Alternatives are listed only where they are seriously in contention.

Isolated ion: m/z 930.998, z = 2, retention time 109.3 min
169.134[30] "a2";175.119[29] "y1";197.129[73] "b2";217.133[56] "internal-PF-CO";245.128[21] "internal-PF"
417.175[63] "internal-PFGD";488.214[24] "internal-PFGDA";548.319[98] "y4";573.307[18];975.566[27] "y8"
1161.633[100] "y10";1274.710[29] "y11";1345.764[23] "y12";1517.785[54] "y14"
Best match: VPFGDALGELNTVPLYR, high
Modifications: none
Calculated mass: 1859.9781 Da
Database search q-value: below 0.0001
Neutral mass: 1859.981 Da
Stretches of unproven order: V1-P2, G4-D5, G8-E9, L10-V13, P14-Y16

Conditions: Species: Microbacterium sp. LEw-1055. Proteins were digested with trypsin. Measurements were performed with Q Exactive HF as the instrument.